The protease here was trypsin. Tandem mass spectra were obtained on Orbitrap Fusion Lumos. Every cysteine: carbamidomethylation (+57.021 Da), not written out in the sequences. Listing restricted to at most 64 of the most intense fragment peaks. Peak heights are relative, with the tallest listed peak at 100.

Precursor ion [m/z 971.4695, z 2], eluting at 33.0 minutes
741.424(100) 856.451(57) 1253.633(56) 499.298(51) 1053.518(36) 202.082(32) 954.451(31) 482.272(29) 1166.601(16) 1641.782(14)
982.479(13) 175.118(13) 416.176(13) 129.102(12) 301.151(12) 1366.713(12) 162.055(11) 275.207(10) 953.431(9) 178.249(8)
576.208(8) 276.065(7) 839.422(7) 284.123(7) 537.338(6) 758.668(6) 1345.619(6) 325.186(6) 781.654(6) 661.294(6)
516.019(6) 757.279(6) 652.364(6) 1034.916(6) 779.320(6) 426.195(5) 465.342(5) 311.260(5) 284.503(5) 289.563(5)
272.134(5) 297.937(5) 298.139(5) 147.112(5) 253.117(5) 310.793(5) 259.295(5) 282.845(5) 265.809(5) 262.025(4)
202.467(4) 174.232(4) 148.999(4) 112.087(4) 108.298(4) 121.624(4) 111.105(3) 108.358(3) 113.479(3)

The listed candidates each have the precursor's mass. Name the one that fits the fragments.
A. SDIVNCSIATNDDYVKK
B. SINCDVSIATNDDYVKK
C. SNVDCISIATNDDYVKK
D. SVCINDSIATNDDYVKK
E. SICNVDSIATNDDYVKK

Option C, SNVDCISIATNDDYVKK. The b and y ions that match come to 8 for A, 8 for B, 14 for C, 8 for D and 8 for E.

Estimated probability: 90%
Fragment matches:
m/z 1253.633: y(11)
m/z 1053.518: y(9)
m/z 202.082: b(2)
m/z 1166.601: y(10)
m/z 1641.782: y(14)
m/z 982.479: y(8)
m/z 416.176: b(4)
m/z 129.102: y(1)-H2O
m/z 301.151: b(3)
m/z 1366.713: y(12)
m/z 275.207: y(2)
m/z 576.208: b(5)
m/z 284.123: b(3)-NH3
m/z 537.338: y(4)
m/z 652.364: y(5)
m/z 147.112: y(1)